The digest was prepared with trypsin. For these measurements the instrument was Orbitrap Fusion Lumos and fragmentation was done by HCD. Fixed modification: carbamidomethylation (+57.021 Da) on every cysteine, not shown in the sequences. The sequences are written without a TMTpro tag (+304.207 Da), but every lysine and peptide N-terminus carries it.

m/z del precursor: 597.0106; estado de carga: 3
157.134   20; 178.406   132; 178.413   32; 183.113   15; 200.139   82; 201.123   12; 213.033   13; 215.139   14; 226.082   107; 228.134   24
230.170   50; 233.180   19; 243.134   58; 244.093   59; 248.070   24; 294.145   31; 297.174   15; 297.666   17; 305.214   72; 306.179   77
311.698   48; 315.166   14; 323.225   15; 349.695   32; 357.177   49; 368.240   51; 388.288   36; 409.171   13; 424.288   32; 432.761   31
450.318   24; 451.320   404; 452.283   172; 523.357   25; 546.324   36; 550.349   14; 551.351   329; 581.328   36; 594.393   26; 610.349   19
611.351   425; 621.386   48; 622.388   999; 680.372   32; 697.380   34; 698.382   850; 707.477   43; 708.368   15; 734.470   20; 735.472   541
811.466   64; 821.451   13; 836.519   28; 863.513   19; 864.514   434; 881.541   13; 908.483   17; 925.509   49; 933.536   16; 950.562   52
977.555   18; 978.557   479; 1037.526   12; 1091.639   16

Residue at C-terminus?
K, lysine.

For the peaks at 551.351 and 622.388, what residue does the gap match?
The residue matching the gap of 71.037 is alanine (A), residue mass 71.037.

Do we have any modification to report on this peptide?
No reportable modification.

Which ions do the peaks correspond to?
622.388 (b3) | 698.382 (y3) | 735.472 (b4) | 978.557 (b6) | 864.514 (b5) | 611.351 (y2) | 451.320 (y1) | 551.351 (b2) | 452.283 (b1) | 226.082 (internal-EN-H2O) | 200.139 (internal-NI-CO) | 306.179 (y2 2+) | 305.214 (cleaved tag) | 811.466 (y4) | 244.093 (internal-EN) | 243.134 (internal-LE) | 950.562 (a6) | 925.509 (y5) | 357.177 (internal-LEN) | 707.477 (a4) | 424.288 (a1) | 680.372 (y3-H2O) | 349.695 (y3 2+) | 836.519 (a5) | 594.393 (a3) | 523.357 (a2) | 228.134 (internal-NI) | 248.070 (internal-SC) | 297.666 (y2-NH3 2+) | 908.483 (y5-NH3) | 1091.639 (b7) | 183.113 (internal-IS-H2O) | 315.166 (internal-NIS) | 215.139 (internal-LE-CO) | 1037.526 (y6-NH3) | 201.123 (internal-IS)

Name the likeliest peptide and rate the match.
FVALENISCK (prob. 99%)

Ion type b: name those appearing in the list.
b1, b2, b3, b4, b5, b6 and b7.